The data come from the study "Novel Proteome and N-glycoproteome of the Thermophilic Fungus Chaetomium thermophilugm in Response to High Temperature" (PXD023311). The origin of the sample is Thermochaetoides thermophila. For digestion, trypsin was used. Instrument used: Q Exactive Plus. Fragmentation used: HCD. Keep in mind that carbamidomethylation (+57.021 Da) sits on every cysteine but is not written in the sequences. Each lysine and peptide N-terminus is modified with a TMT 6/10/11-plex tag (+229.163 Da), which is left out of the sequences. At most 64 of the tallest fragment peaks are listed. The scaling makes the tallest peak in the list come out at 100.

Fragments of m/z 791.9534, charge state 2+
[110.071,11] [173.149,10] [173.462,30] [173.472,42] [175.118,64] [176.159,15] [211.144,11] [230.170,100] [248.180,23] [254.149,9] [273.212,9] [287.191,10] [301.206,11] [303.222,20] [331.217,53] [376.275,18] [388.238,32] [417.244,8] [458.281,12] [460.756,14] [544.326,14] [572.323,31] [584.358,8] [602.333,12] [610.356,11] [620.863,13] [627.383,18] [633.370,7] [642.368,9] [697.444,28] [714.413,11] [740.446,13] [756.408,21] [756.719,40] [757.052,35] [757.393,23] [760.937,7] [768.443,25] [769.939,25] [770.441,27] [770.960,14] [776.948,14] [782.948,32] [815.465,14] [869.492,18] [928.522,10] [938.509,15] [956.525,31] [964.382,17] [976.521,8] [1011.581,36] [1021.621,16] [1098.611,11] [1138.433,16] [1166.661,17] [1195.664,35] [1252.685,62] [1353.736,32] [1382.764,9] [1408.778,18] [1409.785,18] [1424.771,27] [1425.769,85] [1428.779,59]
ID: TGPSPVTSPLLER
ID confidence: confident
Modifications: only the fixed ones | Chemical formula: C67[13C]4H120N17[15N]O22 | Matched intensity: 48% | Bond coverage: 9 of 12 | Stretches of unproven order: P5-V6, P9-L10, L11-E12
Fragment matches:
| m/z | ion |
|---|---|
| 175.12 | y1 |
| 230.17 | cleaved tag |
| 303.22 | a1 |
| 331.22 | b1 |
| 388.24 | b2 |
| 417.24 | y3 |
| 544.33 | a4 |
| 572.32 | b4 |
| 610.36 | y5-NH3 |
| 627.38 | y5 |
| 714.41 | y6 |
| 740.45 | a6 |
| 768.44 | b6 |
| 782.95 | precursor-H2O²⁺ |
| 815.47 | y7 |
| 869.49 | b7 |
| 928.52 | a8 |
| 938.51 | b8-H2O |
| 956.53 | b8 |
| 1011.58 | y9 |
| 1098.61 | y10 |
| 1166.66 | b10 |
| 1195.66 | y11 |
| 1252.69 | y12 |
| 1408.78 | b12 |
| 1409.79 | b12+i |